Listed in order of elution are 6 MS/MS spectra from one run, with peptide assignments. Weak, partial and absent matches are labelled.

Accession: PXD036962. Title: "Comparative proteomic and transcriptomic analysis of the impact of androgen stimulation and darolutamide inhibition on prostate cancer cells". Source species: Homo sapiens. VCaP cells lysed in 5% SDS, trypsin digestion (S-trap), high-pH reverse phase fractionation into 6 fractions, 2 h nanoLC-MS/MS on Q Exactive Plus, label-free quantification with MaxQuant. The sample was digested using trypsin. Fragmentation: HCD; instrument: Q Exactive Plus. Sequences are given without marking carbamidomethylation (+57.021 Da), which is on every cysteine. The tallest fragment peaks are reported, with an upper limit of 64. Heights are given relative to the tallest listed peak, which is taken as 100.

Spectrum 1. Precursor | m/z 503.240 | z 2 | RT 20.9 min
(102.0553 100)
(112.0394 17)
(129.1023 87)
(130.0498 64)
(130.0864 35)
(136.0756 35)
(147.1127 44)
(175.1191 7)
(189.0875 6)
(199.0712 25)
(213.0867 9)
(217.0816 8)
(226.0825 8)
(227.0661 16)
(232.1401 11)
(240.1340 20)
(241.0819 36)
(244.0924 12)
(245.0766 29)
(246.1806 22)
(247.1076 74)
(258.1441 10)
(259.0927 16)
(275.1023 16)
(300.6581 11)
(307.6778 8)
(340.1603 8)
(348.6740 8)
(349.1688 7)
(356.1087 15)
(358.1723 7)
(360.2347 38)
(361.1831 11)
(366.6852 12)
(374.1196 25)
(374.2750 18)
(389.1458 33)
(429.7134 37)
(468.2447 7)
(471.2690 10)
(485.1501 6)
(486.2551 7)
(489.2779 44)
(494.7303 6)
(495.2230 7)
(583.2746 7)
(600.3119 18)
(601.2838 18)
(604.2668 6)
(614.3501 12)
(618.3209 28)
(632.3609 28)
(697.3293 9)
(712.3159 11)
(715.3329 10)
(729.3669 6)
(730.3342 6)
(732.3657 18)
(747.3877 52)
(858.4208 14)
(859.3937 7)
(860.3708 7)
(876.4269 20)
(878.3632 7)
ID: [Acetyl]-SEDEEKVK (0.99)
Chemical formula: C41H68N10O19; Monoisotopic mass: 1004.4662 Da; Bonds covered: 6 of 7; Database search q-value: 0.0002; Protein's organism: Homo sapiens; Order taken from the database: none
Fragment annotation:
  147.11 y1
  246.18 y2
  374.28 y3
  632.36 y5
  747.39 y6
  876.43 y7
  130.05 b1
  259.09 b2
  374.12 b3
  129.10 y1-H2O
  130.09 y1-NH3
  614.35 y5-H2O
  307.68 y5-H2O 2+
  858.42 y7-H2O
  429.71 y7-H2O 2+
  241.08 b2-H2O
  356.11 b3-H2O
  485.15 b4-H2O
  102.06 a1
  494.73 parent-NH3 2+
  217.08 int(ED-CO)
  227.07 int(ED-H2O)
  240.13 int(EK-H2O)
  245.08 int(ED)
  258.14 int(EK)
  486.26 int(EEKV)

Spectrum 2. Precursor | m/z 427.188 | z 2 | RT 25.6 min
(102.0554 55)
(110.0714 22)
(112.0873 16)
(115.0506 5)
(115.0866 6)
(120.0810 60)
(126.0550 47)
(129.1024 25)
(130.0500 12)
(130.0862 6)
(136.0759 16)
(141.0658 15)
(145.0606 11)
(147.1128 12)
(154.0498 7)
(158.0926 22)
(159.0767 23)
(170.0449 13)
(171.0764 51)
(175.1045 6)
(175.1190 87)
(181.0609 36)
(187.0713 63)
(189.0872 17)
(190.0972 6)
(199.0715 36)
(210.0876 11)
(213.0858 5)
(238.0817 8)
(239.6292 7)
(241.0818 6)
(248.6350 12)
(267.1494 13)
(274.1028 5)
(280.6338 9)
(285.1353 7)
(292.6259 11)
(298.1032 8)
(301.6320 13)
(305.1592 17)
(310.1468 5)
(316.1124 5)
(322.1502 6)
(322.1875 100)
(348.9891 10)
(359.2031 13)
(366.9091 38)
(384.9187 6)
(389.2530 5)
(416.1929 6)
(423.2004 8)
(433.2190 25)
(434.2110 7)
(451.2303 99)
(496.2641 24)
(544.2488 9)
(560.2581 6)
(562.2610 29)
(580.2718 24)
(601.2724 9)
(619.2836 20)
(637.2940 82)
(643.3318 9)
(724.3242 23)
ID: ESGEEFR (0.99)
Chemical formula: C35H52N10O15; Monoisotopic mass: 852.3614 Da; Bonds covered: 6 of 6; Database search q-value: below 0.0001; Protein's organism: Homo sapiens; Order taken from the database: none
Fragment annotation:
  175.12 y1
  322.19 y2
  451.23 y3
  580.27 y4
  637.29 y5
  724.32 y6
  274.10 b3
  158.09 y1-NH3
  305.16 y2-NH3
  433.22 y3-H2O
  562.26 y4-H2O
  619.28 y5-H2O
  310.15 y5-H2O 2+
  199.07 b2-H2O
  102.06 a1
  189.09 a2
  145.06 int(SG)
  159.08 int(GE-CO)
  187.07 int(GE)
  298.10 int(GEE-H2O)
  316.11 int(GEE)
  112.09 imm. R-NH3
  120.08 imm. F

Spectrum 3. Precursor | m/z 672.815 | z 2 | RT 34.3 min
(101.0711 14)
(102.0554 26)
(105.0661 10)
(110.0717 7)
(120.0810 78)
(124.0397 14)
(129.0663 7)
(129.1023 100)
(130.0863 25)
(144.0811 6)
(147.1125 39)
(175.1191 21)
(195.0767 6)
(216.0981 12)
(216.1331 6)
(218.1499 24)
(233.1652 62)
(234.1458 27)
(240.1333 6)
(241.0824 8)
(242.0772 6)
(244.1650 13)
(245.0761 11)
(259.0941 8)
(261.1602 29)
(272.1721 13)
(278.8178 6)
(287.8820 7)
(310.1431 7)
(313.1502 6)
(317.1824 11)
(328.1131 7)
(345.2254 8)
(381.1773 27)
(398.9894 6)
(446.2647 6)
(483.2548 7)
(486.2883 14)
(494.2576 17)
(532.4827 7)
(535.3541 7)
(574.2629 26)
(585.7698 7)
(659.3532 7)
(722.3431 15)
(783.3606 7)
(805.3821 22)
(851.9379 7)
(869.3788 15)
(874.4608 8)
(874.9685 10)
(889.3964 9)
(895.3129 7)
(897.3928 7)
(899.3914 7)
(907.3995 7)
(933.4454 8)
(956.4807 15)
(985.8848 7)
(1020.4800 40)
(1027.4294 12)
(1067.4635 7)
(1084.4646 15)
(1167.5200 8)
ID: IFSQM[Oxidation]NNIM[Oxidation]SK (0.99)
Chemical formula: C56H93N15O19S2; Monoisotopic mass: 1343.6214 Da; Bonds covered: 7 of 10; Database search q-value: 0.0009; Protein's organism: Homo sapiens; Order taken from the database: I1-F2, S3-Q4
Fragment annotation:
  147.11 y1
  234.15 y2
  381.18 y3
  494.26 y4
  722.34 y6
  869.38 y7
  1084.46 y9
  261.16 b2
  129.10 y1-H2O
  130.09 y1-NH3
  216.13 y2-H2O
  317.18 y3-CH4SO
  805.38 y7-CH4SO
  1067.46 y9-NH3
  233.17 a2
  101.07 imm. Q
  120.08 imm. F

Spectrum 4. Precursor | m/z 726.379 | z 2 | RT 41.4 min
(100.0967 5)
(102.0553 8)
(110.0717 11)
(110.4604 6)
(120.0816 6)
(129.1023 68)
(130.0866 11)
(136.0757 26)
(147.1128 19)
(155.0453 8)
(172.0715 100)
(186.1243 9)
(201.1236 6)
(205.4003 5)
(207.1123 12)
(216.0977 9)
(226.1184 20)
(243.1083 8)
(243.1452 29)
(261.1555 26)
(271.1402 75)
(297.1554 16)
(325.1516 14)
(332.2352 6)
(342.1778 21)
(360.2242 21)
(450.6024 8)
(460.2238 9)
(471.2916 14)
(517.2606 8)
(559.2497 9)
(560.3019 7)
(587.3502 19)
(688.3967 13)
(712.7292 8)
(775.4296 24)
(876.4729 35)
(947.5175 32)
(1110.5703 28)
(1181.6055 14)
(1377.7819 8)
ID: GNVAYATSTGGIVNK (0.99)
Chemical formula: C62H102N18O22; Monoisotopic mass: 1450.7416 Da; Bonds covered: 11 of 14; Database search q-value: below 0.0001; Protein's organism: Homo sapiens; Order taken from the database: G1-N2, G10-I12
Fragment annotation:
  147.11 y1
  261.16 y2
  360.22 y3
  587.35 y6
  688.40 y7
  775.43 y8
  876.47 y9
  947.52 y10
  1110.57 y11
  1181.61 y12
  172.07 b2
  271.14 b3
  342.18 b4
  129.10 y1-H2O
  130.09 y1-NH3
  155.05 b2-NH3
  325.15 b4-NH3
  559.25 b6-NH3
  243.15 a3
  216.10 int(TGG)
  136.08 imm. Y

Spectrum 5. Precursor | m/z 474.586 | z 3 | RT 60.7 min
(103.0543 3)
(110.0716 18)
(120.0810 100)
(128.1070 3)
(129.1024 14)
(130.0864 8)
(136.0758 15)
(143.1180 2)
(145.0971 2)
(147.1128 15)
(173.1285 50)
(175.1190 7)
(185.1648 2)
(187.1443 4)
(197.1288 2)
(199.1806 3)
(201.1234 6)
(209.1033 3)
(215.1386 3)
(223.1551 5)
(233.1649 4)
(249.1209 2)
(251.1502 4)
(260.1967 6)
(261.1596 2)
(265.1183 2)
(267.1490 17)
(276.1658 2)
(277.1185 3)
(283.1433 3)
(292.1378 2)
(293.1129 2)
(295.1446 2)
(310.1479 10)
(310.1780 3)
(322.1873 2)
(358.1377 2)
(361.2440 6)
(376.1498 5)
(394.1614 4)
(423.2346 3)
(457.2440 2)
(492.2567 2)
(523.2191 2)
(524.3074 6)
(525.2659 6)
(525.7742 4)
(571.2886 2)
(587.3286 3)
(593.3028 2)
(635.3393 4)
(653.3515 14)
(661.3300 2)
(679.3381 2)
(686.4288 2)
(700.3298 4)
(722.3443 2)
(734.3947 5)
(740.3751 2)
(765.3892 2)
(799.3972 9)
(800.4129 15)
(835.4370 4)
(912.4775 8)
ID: SLTAHIVENFYK (0.99)
Chemical formula: C66H100N16O19; Monoisotopic mass: 1420.7351 Da; Bonds covered: 8 of 11; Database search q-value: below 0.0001; Protein's organism: Homo sapiens; Order taken from the database: S1-L2, T3-H5
Fragment annotation:
  147.11 y1
  310.18 y2
  457.24 y3
  571.29 y4
  700.33 y5
  799.40 y6
  912.48 y7
  201.12 b2
  129.10 y1-H2O
  130.09 y1-NH3
  492.26 b5-H2O
  173.13 a2
  187.14 int(LT-CO)
  197.13 int(LT-H2O)
  209.10 int(AH)
  215.14 int(LT)
  223.16 int(HI-CO)
  251.15 int(HI)
  322.19 int(AHI)
  423.23 int(LTAH)
  110.07 imm. H
  120.08 imm. F
  136.08 imm. Y

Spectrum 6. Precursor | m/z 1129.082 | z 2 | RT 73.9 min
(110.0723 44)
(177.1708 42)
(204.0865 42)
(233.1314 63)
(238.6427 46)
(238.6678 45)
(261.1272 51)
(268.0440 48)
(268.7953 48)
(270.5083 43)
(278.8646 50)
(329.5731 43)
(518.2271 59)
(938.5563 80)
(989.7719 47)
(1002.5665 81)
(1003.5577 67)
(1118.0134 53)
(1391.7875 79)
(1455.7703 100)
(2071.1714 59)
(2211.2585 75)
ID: M[Oxidation]LGEALGNPQEVGPLLNTM[Oxidation]IK (0.60); alternatively another sequence or form (0.40)
Fragment annotation:
  1002.57 y9
  1455.77 y13
  261.13 b2
  518.23 b5
  1391.79 y13-CH4SO
  233.13 a2